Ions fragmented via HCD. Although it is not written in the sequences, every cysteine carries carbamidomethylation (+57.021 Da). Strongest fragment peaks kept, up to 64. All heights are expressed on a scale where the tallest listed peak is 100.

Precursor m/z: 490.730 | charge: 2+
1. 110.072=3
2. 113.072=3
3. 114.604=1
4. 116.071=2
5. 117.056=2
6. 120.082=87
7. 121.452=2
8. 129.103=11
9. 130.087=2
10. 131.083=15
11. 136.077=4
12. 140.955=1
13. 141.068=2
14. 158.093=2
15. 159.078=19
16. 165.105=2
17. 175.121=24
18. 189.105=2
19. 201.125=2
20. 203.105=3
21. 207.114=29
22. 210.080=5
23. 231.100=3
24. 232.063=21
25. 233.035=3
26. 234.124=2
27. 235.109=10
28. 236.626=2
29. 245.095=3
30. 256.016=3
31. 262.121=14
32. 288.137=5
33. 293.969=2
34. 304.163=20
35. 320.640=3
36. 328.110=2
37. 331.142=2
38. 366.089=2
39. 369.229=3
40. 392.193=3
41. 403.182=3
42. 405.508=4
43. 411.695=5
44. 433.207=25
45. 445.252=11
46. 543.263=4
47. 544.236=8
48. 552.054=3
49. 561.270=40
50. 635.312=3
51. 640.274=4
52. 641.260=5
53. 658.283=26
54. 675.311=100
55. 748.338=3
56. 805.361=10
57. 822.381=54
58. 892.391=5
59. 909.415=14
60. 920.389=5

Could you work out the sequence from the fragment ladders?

The neutral mass of the precursor (m/z 490.730, 2+) is 979.445 Da.

With water plus a proton (19.018) as the starting point, the y ladder from the C-terminus reads:
y1 175.121: +156.103 = R
y2 304.163: +129.042 = E
y3 433.207: +129.044 = E
y4 561.270: +128.063 = Q
y5 675.311: +114.041 = N
y6 822.381: +147.070 = F
y7 909.415: +87.034 = S
Final y -> MH+: 71.04 = A

The spectrum matches ASFNQEER, whose calculated mass is 979.436 Da.

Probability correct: 0.99
What each peak is:
675.31 → y5
120.08 → imm. F
822.38 → y6
561.27 → y4
207.11 → internal SF-CO
658.28 → y5-NH3
433.21 → y3
175.12 → y1
304.16 → y2
159.08 → b2
131.08 → a2
909.42 → y7
262.12 → internal FN
235.11 → internal SF
805.36 → y6-NH3
544.24 → y4-NH3
411.70 → y6^2
288.14 → b3-H2O
892.39 → y7-NH3
543.26 → y4-H2O
403.18 → y6-NH3^2
158.09 → y1-NH3
234.12 → internal FN-CO
141.07 → b2-H2O